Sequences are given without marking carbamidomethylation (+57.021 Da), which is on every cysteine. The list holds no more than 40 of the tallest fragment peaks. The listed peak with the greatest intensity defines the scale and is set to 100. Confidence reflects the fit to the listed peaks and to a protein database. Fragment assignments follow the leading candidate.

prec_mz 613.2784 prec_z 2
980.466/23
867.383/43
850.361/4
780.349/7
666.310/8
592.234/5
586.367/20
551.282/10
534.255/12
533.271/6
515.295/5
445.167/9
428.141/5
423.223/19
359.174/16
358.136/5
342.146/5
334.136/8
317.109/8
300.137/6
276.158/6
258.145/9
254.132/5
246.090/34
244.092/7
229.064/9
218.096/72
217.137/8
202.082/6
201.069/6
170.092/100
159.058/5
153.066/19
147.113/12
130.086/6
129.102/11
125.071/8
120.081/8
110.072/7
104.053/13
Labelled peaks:
y1: 147.113
y2: 276.158
y3: 423.223
y4: 551.282
y5: 666.310
y6: 780.349
y7: 867.383
y8: 980.466
b2: 246.090
b3: 359.174
y1-H2O: 129.102
y1-NH3: 130.086
y2-H2O: 258.145
y4-H2O: 533.271
y4-NH3: 534.255
y7-NH3: 850.361
b2-NH3: 229.064
b3-NH3: 342.146
a2: 218.096
internal SN: 202.082
internal DQ: 244.092
internal SND: 317.109
internal NDQ: 358.136
internal SNDQ: 445.167
imm M: 104.053
imm F: 120.081
Sequence: NMISNDQFEK [very high]
Molecular formula: C51H80N14O19S
Precursor error: -1.8 ppm
Explained intensity: 64%
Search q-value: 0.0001
Source protein: 2-oxoglutarate reductase (NCU01439, Q7RWH3)
Organism: Neurospora crassa
Neutral mass: 1224.542 Da
Residues whose order the peaks leave open: N1-M2

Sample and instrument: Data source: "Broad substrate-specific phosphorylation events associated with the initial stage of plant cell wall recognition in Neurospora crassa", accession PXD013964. Sample: Neurospora crassa. Enzyme used for proteolysis: trypsin. Instrument for these spectra: Q Exactive.